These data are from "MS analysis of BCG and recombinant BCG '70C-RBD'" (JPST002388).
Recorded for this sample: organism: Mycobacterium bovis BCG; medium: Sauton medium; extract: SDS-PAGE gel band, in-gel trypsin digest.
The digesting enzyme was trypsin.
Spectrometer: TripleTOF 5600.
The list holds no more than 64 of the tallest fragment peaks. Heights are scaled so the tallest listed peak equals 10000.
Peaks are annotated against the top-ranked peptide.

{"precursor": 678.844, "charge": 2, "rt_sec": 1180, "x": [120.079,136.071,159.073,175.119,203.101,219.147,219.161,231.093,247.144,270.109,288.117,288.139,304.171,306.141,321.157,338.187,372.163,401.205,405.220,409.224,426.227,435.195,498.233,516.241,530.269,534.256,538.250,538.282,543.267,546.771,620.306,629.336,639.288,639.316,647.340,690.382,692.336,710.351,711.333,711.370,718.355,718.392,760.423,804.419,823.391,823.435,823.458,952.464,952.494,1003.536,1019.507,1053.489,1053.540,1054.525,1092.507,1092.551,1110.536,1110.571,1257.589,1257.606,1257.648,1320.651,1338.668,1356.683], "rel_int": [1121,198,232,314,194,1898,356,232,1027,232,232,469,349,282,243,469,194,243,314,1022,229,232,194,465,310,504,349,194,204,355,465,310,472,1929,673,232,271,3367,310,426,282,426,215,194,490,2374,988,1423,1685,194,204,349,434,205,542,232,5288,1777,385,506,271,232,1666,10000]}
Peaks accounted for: 175.119 = y1 | 338.187 = y2 | 409.224 = y3 | 639.316 = y5 | 710.351 = y6 | 823.435 = y7 | 952.464 = y8 | 1053.540 = y9 | 1110.536 = y10 | 1257.606 = y11 | 247.144 = b2 | 304.171 = b3 | 405.220 = b4 | 534.256 = b5 | 647.340 = b6 | 1019.507 = b10 | 321.157 = y2-NH3 | 692.336 = y6-H2O | 1092.551 = y10-H2O | 546.771 = y10-H2O++ | 620.306 = y11-H2O++ | 516.241 = b5-H2O | 629.336 = b6-H2O | 219.147 = a2 | 1356.683 = precursor | 401.205 = GTEL internal | 120.079 = imm F
Hits:
#1 VFGTELATEAYR (99%)
Chemical formula: C61H93N15O20
Intensity explained: 70%
Precursor neutral mass: 1355.673 Da